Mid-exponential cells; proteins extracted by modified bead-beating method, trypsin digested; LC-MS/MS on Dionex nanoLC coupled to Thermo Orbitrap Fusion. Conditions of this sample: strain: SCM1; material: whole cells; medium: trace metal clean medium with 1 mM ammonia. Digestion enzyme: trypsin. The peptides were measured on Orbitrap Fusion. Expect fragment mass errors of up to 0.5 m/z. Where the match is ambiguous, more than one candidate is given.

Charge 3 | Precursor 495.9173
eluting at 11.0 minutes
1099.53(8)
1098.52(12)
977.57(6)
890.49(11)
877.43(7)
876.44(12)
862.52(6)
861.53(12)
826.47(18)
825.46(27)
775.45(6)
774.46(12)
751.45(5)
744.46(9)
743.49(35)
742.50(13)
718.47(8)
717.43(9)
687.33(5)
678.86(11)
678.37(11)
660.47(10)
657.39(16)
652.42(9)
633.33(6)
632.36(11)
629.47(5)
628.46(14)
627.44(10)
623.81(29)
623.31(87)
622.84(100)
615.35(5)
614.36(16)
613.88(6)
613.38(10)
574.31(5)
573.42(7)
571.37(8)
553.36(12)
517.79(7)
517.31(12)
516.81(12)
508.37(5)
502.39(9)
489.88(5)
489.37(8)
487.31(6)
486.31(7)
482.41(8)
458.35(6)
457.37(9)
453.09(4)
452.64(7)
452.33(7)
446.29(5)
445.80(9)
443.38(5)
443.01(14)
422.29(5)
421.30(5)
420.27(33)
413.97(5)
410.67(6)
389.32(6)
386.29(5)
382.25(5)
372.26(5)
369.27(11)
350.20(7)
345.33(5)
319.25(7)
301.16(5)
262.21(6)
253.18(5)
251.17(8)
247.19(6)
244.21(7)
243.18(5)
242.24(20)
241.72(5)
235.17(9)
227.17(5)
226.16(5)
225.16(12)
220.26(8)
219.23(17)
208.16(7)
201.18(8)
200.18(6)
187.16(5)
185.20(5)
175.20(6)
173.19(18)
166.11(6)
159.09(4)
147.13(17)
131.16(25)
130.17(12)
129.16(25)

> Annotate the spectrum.
y1 (147.13), y2 (262.21), y3 (319.25), y4 (420.27), y6 (632.36), y8 (876.44), y9^2 (516.81), y11^2 (622.84), b2 (242.24), y1-18 (129.16), y2-18 (244.21), y3-18 (301.16), b2-17 (225.16), y4 iso1 (421.30), y8 iso1 (877.43)

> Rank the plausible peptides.
1. IQPDRPFPDTGDK, 99%

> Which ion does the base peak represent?
The annotation at m/z 622.84 is y11^2, which stands for the last 11 residues (PDRPFPDTGDK), charge 2+.

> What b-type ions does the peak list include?
b2.

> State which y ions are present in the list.
y1, y2, y3, y4, y6, y8, y9 and y11.